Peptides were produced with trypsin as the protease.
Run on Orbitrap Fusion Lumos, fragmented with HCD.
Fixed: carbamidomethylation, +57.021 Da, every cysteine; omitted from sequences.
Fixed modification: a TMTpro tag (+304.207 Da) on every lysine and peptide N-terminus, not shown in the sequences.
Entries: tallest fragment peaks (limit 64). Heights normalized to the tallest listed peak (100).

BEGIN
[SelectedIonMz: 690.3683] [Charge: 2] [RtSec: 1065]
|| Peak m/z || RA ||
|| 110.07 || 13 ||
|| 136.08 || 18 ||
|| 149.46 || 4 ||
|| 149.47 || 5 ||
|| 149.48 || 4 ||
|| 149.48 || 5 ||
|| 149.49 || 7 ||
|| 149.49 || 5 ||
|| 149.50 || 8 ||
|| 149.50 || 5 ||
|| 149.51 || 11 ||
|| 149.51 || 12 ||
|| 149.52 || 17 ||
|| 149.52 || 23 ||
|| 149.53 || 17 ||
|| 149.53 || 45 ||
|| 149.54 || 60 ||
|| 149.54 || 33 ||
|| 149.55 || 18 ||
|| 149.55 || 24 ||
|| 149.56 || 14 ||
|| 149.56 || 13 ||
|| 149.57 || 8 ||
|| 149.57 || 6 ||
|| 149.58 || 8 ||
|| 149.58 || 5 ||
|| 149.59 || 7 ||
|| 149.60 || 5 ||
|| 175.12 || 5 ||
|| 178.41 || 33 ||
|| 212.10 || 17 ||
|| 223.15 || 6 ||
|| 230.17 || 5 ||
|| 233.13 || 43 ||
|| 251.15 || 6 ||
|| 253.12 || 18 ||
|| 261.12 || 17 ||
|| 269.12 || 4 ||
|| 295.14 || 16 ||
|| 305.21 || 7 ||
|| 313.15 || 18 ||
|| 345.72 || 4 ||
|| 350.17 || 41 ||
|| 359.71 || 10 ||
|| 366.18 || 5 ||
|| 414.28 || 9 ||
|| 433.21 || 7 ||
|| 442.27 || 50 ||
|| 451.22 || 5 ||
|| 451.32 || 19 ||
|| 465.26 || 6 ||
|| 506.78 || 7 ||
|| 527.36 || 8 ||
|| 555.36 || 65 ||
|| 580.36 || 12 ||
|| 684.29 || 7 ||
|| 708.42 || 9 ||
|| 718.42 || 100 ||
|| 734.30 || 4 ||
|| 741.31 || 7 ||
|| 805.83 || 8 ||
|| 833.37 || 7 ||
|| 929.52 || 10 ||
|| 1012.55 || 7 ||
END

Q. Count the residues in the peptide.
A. 9 residues in total.

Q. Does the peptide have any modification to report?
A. No, none.

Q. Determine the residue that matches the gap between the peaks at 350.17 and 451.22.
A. Peak-to-peak difference 101.05; matches threonine (T), residue mass 101.05.

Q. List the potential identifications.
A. HLYPNTPYA, probability 0.99

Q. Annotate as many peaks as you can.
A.
  110.07 imm. H
  136.08 imm. Y
  253.12 y2
  295.14 PNT-H2O internal
  305.21 cleaved tag
  313.15 PNT internal
  350.17 y3
  414.28 a1
  433.21 y4-H2O
  442.27 b1
  451.22 y4
  465.26 b5 2+
  506.78 b6-H2O 2+
  527.36 a2
  555.36 b2
  718.42 b3
  929.52 b5
  1012.55 b6-H2O

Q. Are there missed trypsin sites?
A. None present.

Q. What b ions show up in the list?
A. b1, b2, b3 and b5.

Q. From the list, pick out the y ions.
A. y2, y3 and y4.